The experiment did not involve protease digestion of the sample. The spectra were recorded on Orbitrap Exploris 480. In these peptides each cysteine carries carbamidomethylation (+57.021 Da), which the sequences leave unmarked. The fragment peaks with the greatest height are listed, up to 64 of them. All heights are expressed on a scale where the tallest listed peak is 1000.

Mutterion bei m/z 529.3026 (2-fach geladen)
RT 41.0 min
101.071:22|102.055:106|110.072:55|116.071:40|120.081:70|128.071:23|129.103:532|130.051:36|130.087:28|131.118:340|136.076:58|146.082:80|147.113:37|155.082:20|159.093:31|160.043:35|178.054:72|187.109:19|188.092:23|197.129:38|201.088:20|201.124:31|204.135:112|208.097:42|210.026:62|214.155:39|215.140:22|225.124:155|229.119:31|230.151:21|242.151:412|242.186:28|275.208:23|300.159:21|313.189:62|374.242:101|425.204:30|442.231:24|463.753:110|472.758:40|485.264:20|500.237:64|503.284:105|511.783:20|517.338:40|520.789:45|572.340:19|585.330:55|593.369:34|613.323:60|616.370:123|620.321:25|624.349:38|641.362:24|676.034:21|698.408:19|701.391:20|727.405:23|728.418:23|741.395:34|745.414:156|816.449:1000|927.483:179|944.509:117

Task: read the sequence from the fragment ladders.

With a charge of 2+, the precursor at m/z 529.3026 amounts to 1056.591 Da as a neutral molecule.

y series, reading in from the C-terminus, initial value water plus a proton (19.018):
y2 204.135: +185.117 = a gap that may be G + K (this step gives no order)
y4 374.242: +170.107 = a gap that may be A + V, or G + L/I (this step gives no order)
y5 503.284: +129.042 = E
y6 616.370: +113.086 = L/I
y7 745.414: +129.044 = E
y8 816.449: +71.035 = A
y9 944.509: +128.060 = Q
The whole peptide (MH+) lies 113.09 above the last y ion, matching L/I

The b ions, taken from the N-terminus, build up from a proton (1.007):
b2 242.151: +241.144 = a gap that may be L/I + Q (this step gives no order)
b3 313.189: +71.038 = A
b4 442.231: +129.042 = E

These singly charged ions give only part of the sequence: LQAELE[170.107][185.117]. I and L are not distinguished.

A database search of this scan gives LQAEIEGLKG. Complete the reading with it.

- GL: calculated 170.106, observed 170.107
- KG: calculated 185.116, observed 185.117
The whole peptide comes to 1056.582 Da, against 1056.591 measured.

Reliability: confident
Peak annotations: 101.071 [immonium Q], 102.055 [immonium E], 187.109 [y2-NH3], 201.088 [internal-AE], 204.135 [y2], 214.155 [a2], 225.124 [b2-NH3], 242.151 [b2], 242.186 [internal-LK], 300.159 [internal-IEG], 313.189 [b3], 374.242 [y4], 425.204 [b4-NH3], 442.231 [b4], 463.753 [y9-H2O++], 472.758 [y9++], 503.284 [y5], 520.789 [precursor-NH3++], 616.370 [y6], 727.405 [y7-H2O], 745.414 [y7], 816.449 [y8], 927.483 [y9-NH3], 944.509 [y9]